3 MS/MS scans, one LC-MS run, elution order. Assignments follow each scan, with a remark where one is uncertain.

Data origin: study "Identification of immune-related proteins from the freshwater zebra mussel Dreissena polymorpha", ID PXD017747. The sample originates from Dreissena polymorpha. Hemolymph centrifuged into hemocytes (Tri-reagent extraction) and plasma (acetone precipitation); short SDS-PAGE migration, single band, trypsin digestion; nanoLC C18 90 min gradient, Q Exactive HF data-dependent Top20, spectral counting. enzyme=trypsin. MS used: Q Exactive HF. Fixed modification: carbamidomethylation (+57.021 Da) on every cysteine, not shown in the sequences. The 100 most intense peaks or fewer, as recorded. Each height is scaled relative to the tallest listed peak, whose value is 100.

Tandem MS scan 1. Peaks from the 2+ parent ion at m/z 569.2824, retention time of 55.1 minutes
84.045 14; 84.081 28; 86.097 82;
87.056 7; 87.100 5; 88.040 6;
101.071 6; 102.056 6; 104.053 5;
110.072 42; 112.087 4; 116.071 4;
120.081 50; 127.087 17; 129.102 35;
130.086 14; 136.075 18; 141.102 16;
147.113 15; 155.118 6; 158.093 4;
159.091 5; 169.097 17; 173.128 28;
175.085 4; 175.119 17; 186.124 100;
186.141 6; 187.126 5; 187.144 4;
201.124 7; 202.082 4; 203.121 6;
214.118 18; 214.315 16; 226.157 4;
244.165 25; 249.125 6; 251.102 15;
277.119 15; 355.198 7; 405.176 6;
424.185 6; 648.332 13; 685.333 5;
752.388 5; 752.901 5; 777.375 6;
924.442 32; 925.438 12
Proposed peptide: NVFEFEQPK, fairly confident, 90%
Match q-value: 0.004
What each peak is: 186.124 a2; 120.081 Imm-F; 129.102 y1-H2O; 924.442 y7; 84.081 Imm-K-NH3; 244.165 y2; 214.118 b2; 147.113 y1; 84.045 Imm-E-H2O; 130.086 y1-NH3; 648.332 y5; 925.438 y7+i; 355.198 y3-NH3; 87.056 a1; 424.185 FEF internal; 777.375 y6; 405.176 FEQ internal; 102.056 Imm-E; 101.071 Imm-Q; 187.126 a2+i; 226.157 y2-H2O

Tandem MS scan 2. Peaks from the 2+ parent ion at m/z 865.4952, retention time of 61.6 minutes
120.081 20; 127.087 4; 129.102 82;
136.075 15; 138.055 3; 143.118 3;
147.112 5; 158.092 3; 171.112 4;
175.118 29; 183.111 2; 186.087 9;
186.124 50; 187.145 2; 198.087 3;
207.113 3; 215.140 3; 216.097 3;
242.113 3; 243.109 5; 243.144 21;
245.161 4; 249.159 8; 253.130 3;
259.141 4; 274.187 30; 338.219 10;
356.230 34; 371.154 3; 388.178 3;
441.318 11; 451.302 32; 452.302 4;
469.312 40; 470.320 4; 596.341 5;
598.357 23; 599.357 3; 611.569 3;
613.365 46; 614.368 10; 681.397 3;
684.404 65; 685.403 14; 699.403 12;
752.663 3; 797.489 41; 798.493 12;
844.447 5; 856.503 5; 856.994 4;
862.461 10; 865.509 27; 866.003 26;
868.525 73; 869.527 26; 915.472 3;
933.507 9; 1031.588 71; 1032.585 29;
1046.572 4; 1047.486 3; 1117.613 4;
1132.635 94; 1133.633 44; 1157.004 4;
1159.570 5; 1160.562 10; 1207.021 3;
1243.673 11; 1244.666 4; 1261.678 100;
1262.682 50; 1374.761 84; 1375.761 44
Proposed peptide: KNLLSQIEVGEFPKK, leaning, 75%
What each peak is: 1261.678 y11; 1374.761 y12; 129.102 y1-H2O; 684.404 b6; 1262.682 y11+i; 1375.761 y12+i; 797.489 b7; 469.312 b4; 356.230 b3; 451.302 b4-H2O; 243.144 b2; 120.081 Imm-F; 685.403 b6+i; 798.493 b7+i; 441.318 a4; 1243.673 y11-H2O; 338.219 b3-H2O; 933.507 y8; 856.503 precursor-H2O^2; 147.112 y1; 856.994 precursor-NH3^2; 1244.666 y11-H2O+i; 1046.572 y9; 452.302 b4-H2O+i; 216.097 SQ internal; 198.087 SQ-H2O internal

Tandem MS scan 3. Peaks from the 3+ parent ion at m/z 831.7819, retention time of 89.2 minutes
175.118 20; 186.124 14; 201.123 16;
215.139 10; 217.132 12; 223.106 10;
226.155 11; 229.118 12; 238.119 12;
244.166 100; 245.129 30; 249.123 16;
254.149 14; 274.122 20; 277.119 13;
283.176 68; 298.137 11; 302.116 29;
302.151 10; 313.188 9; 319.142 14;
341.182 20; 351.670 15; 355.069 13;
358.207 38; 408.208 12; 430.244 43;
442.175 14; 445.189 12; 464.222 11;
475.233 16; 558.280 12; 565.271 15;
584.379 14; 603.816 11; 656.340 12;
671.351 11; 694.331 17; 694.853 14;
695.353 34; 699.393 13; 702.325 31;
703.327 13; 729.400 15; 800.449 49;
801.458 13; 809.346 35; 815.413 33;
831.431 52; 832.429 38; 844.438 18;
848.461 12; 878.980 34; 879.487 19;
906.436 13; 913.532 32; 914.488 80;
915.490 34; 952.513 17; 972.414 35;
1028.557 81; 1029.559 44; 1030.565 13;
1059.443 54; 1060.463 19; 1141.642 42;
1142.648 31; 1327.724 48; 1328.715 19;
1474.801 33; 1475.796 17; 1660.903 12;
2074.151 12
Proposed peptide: unidentified